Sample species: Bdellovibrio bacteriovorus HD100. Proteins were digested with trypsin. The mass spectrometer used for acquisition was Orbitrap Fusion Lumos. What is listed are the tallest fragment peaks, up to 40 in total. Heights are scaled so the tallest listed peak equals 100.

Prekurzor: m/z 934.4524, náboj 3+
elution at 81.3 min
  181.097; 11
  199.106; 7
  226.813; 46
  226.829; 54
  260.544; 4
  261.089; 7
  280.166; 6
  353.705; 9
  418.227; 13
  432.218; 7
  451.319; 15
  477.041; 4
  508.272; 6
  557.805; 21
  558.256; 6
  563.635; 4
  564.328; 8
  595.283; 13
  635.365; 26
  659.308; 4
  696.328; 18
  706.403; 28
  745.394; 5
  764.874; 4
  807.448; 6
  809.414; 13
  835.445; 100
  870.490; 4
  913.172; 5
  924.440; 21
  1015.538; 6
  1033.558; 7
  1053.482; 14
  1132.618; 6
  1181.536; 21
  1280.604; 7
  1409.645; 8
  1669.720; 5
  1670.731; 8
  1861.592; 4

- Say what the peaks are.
  y3 +QER: 432.218
y4 +Y: 595.283
y5 +T: 696.328
y6 +I: 809.414
y7 +D: 924.440
y8 +E: 1053.482
y9 +Q: 1181.536
y10 +V: 1280.604
y11 +E: 1409.645
y13 +ME: 1669.720
b3 +[TMTpro]-STA: 564.328
b4 +A: 635.365
b5 +A: 706.403
b6 +E: 835.445
b9 +PTV: 1132.618
b8-H2O: 1015.538
a6: 807.448
int(PT-H2O): 181.097
int(PT): 199.106
int(ME): 261.089
int(PTVME): 558.256
y13 13C: 1670.731

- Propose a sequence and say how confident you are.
  [TMTpro]-STAAAEPTVMEEVQEDITYQER (very high)